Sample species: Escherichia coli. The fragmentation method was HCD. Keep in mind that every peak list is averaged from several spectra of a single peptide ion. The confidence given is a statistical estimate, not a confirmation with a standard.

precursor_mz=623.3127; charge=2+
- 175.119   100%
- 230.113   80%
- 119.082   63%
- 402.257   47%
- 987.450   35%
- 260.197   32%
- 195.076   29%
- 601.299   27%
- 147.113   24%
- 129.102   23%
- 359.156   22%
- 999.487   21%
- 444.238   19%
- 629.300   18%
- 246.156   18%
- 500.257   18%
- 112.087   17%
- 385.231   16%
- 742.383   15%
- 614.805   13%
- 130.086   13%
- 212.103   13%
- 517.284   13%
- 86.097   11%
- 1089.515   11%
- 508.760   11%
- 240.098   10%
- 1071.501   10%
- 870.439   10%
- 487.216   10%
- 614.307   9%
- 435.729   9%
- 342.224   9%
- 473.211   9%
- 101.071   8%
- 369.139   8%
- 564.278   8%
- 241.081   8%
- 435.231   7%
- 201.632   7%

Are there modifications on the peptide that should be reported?
Negative.

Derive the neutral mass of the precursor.
1244.611 Da. Working: subtract the proton mass 1.00728 from the m/z, then multiply by 2.

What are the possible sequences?
TQEQLEDARR
Assignment confidence: 99%

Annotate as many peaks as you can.
imm. L/I 86.097
imm. Q 101.071
imm. R-NH3 112.087
y1 175.119
b2-H2O 212.103
b2 230.113
b3 359.156
y3-NH3 385.231
y3 402.257
y7-H2O^2 435.231
y7-NH3^2 435.729
y7^2 444.238
b4 487.216
y4-NH3 500.257
y8^2 508.760
y4 517.284
y9-NH3^2 564.278
precursor-H2O^2 614.307
precursor-NH3^2 614.805
y5-NH3 629.300
y6-NH3 742.383
y7-NH3 870.439
y8-NH3 999.487
b9 1071.501

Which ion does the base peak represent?
That's y1 at m/z 175.119, in other words the last residue (R), charge 1+.